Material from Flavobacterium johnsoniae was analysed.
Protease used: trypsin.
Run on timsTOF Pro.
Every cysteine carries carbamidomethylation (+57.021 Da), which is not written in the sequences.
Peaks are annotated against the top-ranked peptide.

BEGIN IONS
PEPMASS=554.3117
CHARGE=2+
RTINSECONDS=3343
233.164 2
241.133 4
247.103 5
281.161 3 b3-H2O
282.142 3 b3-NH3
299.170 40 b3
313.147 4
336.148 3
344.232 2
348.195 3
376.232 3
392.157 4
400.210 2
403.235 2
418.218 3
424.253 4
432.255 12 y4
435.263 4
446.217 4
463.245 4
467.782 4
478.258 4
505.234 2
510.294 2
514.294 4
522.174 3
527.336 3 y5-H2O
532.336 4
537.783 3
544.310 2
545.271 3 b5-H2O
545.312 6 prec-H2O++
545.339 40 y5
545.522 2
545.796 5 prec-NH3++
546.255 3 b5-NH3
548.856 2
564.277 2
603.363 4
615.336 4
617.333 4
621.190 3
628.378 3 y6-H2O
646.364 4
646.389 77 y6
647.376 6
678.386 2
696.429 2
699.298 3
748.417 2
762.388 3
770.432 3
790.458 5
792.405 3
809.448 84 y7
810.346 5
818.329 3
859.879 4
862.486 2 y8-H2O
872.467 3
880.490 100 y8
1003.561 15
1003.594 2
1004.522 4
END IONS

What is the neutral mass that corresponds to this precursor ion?
First m/z − 1.00728, then × 2: 1106.609 Da.

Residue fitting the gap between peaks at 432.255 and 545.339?
The gap equals 113.084 and corresponds to leucine or isoleucine (L/I), which has a residue mass of 113.084.

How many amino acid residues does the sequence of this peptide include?
The peptide has 10 residues.

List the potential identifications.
{"NLAYTIGLSR": 0.99}

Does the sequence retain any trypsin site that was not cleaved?
Missed cleavages: none.

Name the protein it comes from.
Outer membrane protein assembly factor BamA (BKM63_09440, A0A1J7BTF1), residues 627 to 636; it is shared, with other genes numbering 1.

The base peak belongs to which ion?
m/z 880.490 corresponds to y8, i.e. the last 8 residues (AYTIGLSR), charge 1+.